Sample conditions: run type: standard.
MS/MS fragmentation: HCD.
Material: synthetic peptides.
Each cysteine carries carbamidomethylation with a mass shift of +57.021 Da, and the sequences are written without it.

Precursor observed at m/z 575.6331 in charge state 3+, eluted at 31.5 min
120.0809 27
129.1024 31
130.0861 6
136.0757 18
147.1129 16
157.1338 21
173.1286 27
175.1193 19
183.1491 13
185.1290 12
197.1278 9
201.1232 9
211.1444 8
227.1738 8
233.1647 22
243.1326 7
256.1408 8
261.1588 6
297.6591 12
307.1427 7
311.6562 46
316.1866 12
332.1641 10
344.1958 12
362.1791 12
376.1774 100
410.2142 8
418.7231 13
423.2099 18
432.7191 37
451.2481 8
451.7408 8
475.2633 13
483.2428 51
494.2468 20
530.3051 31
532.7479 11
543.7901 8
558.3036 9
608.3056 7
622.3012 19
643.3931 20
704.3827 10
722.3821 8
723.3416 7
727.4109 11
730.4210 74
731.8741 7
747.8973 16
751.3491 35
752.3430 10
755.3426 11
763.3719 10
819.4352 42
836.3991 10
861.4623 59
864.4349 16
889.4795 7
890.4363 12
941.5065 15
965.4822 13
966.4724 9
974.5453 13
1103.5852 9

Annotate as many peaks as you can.
y1 +R = 175.12; y4 +QNL = 530.31; y5 +L = 643.39; y6 +S = 730.42; y7 +M = 861.46; y8 +L = 974.55; y9 +E = 1103.59; b3 +REH = 423.21; b4 +A = 494.25; b5 +Q = 622.30; b5++ = 311.66; b6 +E = 751.35; b6++ = 376.18; b7 +L = 864.43; b7++ = 432.72; y9-NH3++ = 543.79; b9-H2O++ = 532.75; SL-CO internal = 173.13; SL internal = 201.12; EL internal = 243.13; LMS internal = 332.16

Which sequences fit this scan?
REHAQELMSLQNLR, 0.99

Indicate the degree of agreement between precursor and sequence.
Calc. m/z 575.6335, error -0.8 ppm.

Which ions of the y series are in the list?
y1, y4, y5, y6, y7, y8 and y9.

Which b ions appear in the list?
b3, b4, b5, b6 and b7.